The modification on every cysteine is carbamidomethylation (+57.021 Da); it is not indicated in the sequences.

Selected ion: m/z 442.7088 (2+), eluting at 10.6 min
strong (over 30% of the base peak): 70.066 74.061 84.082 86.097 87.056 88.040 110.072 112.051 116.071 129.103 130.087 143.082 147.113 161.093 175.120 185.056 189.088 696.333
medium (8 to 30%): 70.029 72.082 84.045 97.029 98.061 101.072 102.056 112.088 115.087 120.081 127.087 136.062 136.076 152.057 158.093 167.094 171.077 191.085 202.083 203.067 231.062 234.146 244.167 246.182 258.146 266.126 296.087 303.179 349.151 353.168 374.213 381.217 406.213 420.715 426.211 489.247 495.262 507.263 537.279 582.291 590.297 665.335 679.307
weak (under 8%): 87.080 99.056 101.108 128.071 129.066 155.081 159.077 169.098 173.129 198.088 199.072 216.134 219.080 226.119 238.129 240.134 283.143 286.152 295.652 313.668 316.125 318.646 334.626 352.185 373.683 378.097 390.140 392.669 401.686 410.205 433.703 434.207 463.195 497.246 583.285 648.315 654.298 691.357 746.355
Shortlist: {"STNSNFSK": "very strong"}
Modified residues: none | Error: -0.6 ppm | Intensity explained: 37% | Backbone bonds with an ion: 6 of 7 | Protein's organism: Homo sapiens | Order not fixed by the main ion series: S1-T2
Assignments:
74.06  imm T
84.08  imm K-17
87.06  imm N
101.11  imm K
120.08  imm F
129.10  y1-18
130.09  y1-17
147.11  y1
161.09  a2
171.08  b2-18
189.09  b2
216.13  y2-18
234.15  y2
316.13  int NSN
349.15  int SNF
381.22  y3
433.70  precursor-18^2+
463.20  int NSNF
495.26  y4
582.29  y5
679.31  y6-17
696.33  y6

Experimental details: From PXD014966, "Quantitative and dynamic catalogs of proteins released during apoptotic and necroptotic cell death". The sample was obtained from Homo sapiens. Conditions of this sample: time: 3 h; method: label-free. Protein cleavage by trypsin. Fragmentation was done with HCD.